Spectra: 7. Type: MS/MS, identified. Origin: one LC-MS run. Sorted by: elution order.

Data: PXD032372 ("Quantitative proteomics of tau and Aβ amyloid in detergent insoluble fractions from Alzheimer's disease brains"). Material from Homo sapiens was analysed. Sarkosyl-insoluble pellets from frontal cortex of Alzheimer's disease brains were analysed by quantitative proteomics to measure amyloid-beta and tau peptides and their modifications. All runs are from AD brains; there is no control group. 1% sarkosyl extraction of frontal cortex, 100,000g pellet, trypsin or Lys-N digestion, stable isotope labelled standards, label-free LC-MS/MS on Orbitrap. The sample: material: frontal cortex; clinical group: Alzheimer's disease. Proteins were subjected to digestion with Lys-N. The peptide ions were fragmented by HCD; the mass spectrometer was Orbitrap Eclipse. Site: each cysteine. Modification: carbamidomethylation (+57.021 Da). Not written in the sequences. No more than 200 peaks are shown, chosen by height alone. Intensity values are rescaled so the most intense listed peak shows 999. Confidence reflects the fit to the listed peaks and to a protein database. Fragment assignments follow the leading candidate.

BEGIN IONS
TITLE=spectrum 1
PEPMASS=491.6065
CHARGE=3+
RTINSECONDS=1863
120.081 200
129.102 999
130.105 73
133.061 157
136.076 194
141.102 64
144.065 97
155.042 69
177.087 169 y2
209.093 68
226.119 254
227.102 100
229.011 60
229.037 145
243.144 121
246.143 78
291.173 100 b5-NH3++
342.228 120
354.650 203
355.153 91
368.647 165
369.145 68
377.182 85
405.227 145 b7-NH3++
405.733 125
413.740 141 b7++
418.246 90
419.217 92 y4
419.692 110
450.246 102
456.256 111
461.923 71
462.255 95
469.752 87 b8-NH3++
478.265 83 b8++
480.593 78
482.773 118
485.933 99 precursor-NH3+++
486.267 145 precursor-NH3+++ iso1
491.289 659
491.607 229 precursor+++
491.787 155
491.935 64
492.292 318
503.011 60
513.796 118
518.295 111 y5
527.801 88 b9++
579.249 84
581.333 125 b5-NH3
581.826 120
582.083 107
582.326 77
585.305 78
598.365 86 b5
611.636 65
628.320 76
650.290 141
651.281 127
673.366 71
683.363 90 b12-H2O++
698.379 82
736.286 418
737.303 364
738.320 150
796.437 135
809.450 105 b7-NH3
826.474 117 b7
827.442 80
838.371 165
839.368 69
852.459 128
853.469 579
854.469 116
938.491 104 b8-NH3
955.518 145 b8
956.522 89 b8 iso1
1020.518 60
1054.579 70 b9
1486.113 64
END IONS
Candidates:
#1 KLRAELDEVNKSA: 90%
Chemical formula: C62H109N19O22; Mass error: -1.2 ppm; From protein: Lamin-B2 (LMNB2, Q03252)

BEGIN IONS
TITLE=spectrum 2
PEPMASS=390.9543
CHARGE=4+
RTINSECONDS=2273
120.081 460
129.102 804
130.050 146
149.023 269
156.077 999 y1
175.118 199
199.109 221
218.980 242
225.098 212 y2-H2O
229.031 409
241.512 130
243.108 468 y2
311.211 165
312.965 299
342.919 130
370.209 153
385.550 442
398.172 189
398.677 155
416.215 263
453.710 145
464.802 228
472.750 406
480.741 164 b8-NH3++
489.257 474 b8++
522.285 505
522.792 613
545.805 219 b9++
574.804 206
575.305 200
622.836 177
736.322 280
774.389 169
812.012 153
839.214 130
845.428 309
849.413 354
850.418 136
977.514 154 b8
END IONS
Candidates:
#1 KLAREYTDLEVSH: 90%
Chemical formula: C68H109N19O23; Mass error: -4.0 ppm; From protein: Reticulon-4 (RTN4, Q9NQC3)

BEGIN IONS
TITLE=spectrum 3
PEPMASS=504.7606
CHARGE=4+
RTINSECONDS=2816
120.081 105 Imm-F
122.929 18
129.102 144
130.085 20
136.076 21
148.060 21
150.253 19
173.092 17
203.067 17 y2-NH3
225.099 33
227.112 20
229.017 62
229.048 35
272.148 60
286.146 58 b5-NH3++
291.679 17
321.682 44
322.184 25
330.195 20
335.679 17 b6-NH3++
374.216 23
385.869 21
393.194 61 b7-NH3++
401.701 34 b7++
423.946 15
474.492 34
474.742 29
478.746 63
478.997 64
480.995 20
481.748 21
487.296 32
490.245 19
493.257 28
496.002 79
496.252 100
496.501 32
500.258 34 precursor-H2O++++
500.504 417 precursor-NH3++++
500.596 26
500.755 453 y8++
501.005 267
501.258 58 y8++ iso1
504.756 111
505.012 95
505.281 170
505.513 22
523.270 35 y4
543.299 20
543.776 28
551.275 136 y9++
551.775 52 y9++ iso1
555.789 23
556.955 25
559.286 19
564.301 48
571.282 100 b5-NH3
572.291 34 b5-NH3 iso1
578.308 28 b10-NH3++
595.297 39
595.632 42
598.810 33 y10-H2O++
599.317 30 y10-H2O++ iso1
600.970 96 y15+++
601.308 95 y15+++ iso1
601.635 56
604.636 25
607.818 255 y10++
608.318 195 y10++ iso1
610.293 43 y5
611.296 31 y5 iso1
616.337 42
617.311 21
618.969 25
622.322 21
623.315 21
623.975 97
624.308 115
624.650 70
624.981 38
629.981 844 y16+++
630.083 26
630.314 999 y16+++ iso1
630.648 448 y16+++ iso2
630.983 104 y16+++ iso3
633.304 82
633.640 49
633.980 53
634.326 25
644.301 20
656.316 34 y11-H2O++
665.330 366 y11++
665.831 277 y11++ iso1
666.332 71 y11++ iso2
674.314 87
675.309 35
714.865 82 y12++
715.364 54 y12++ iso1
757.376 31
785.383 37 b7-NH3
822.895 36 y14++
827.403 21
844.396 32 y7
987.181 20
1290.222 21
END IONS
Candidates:
#1 KSRSEVDLTRSFSFRNS: 99%
Chemical formula: C85H138N28O29; Mass error: -2.6 ppm; From protein: GMP reductase 2 (GMPR2, Q9P2T1)

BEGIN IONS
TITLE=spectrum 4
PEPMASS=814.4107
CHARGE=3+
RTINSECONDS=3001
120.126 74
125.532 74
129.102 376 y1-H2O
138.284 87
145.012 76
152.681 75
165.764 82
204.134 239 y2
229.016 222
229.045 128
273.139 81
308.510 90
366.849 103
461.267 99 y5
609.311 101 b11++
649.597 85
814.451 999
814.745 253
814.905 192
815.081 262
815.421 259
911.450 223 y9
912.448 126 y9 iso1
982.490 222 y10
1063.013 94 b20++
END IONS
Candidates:
#1 KTTQETIDKTANQASDTFSGIGK: 90%
Chemical formula: C102H169N29O40; Mass error: +0.9 ppm; From protein: Adipogenesis regulatory factor (ADIRF, Q15847)

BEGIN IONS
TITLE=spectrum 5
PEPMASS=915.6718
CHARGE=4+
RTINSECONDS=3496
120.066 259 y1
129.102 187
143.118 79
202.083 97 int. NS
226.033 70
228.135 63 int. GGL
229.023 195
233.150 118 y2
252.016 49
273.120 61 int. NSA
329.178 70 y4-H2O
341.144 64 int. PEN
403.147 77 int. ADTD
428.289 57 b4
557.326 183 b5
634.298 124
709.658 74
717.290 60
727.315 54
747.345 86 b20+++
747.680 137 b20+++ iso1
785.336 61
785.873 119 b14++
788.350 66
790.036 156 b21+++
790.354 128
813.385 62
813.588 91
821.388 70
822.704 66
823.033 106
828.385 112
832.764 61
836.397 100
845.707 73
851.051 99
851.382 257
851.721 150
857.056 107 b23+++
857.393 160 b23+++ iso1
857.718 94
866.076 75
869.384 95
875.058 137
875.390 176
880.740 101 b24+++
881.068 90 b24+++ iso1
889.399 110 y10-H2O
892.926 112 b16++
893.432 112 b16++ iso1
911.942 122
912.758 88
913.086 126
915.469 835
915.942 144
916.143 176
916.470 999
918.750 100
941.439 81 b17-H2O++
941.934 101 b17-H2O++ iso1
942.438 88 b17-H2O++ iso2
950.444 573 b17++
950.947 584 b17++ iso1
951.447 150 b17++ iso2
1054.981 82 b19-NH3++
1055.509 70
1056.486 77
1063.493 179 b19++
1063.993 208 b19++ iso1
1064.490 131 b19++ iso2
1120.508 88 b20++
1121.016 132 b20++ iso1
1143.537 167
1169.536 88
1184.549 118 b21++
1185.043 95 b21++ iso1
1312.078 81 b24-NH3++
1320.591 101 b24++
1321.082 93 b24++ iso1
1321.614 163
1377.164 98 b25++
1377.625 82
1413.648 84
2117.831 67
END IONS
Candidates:
#1 KSLVEPKEDEKGDDVDDPENQNSALADTDASGGLT: 90%
Chemical formula: C149H239N41O66; Mass error: -0.7 ppm; From protein: A-kinase anchor protein 12 (AKAP12, Q02952)

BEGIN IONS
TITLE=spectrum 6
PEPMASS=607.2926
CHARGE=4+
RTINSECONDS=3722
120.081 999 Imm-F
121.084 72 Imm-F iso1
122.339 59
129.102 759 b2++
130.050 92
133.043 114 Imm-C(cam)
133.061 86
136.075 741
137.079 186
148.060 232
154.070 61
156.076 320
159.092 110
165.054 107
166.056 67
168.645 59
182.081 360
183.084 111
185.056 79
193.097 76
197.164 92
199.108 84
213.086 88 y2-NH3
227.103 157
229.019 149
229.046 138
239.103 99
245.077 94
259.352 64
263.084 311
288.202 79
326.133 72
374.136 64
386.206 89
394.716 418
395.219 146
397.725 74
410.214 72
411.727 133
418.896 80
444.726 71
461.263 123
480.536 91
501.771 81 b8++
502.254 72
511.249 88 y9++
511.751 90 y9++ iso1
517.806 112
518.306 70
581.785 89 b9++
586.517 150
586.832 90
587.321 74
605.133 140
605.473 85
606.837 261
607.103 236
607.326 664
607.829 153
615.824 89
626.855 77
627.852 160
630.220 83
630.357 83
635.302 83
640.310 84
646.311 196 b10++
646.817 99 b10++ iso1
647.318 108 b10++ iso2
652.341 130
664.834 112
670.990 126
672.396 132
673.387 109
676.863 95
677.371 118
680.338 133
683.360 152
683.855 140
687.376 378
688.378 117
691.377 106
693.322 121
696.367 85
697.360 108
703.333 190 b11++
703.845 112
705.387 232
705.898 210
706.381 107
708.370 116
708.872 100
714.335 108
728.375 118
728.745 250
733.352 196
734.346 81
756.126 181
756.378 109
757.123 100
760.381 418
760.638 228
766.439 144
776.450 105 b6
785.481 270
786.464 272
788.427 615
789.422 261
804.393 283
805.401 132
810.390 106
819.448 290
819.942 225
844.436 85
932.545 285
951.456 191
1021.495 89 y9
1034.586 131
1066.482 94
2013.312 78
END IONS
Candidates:
#1 KKFVLCPECENPETDLHVNP: 90%
Chemical formula: C105H164N28O34S2; Mass error: +0.3 ppm; From protein: Eukaryotic translation initiation factor 5 (EIF5, P55010)

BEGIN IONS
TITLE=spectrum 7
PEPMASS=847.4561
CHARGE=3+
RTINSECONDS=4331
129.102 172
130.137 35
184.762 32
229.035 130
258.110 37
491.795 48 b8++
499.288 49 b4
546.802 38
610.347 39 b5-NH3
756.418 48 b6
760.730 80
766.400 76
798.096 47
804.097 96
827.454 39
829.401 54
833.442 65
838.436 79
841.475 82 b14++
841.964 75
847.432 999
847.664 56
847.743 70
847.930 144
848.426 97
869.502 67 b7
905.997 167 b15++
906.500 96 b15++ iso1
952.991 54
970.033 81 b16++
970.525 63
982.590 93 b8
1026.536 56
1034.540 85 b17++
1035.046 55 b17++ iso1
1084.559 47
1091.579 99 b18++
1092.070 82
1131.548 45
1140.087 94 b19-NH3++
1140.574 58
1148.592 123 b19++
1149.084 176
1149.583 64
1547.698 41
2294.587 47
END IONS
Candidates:
#1 KEQIKELIEKNSQLEQENNLL: 99%
Chemical formula: C109H186N30O39; Mass error: -1.1 ppm; From protein: TSC22 domain family protein 1 (TSC22D1, Q15714)